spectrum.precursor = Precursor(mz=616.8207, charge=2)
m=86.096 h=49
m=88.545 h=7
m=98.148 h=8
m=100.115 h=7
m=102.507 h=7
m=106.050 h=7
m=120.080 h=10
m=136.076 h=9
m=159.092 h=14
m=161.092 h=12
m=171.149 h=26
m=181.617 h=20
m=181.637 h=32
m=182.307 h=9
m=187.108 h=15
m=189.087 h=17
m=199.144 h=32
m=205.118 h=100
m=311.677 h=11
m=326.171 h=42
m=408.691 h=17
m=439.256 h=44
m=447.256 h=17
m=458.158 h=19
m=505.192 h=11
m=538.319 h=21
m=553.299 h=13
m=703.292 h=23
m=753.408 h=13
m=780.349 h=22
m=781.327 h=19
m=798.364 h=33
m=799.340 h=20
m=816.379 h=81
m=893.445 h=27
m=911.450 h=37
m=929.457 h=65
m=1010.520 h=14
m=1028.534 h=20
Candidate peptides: {"TSSTNPDLIVVS": 0.99}
PTMs: none
Matched intensity: 67%
Backbone bonds with an ion: 6 of 11
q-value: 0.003
Observed mass: 1231.627 Da
Order not fixed by the main ion series: T1-S2, S3-D7
Peak labels:
m=86.096 h=49 <imm(L/I)>
m=88.545 h=7 <n/a>
m=98.148 h=8 <n/a>
m=100.115 h=7 <n/a>
m=102.507 h=7 <n/a>
m=106.050 h=7 <y1>
m=120.080 h=10 <n/a>
m=136.076 h=9 <n/a>
m=159.092 h=14 <n/a>
m=161.092 h=12 <a2>
m=171.149 h=26 <int. VV-CO>
m=181.617 h=20 <n/a>
m=181.637 h=32 <n/a>
m=182.307 h=9 <n/a>
m=187.108 h=15 <y2-H2O>
m=189.087 h=17 <b2>
m=199.144 h=32 <int. VV>
m=205.118 h=100 <y2>
m=311.677 h=11 <n/a>
m=326.171 h=42 <int. PDL>
m=408.691 h=17 <n/a>
m=439.256 h=44 <int. PDLI>
m=447.256 h=17 <n/a>
m=458.158 h=19 <n/a>
m=505.192 h=11 <n/a>
m=538.319 h=21 <n/a>
m=553.299 h=13 <n/a>
m=703.292 h=23 <b7>
m=753.408 h=13 <n/a>
m=780.349 h=22 <n/a>
m=781.327 h=19 <n/a>
m=798.364 h=33 <b8-H2O>
m=799.340 h=20 <b8-NH3>
m=816.379 h=81 <b8>
m=893.445 h=27 <n/a>
m=911.450 h=37 <b9-H2O>
m=929.457 h=65 <b9>
m=1010.520 h=14 <b10-H2O>
m=1028.534 h=20 <b10>

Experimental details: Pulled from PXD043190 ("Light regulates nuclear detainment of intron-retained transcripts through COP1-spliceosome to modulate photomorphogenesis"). Material from Arabidopsis thaliana was analysed. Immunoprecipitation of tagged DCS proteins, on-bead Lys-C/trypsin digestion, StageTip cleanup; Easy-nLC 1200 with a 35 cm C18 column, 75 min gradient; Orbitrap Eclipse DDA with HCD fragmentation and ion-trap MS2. Sample conditions: genotype: DCS1 overexpression (YFP tag); treatment: immunoprecipitation bait DCS1 (YFP tag). For digestion, trypsin was used. Which fragmentation method? HCD.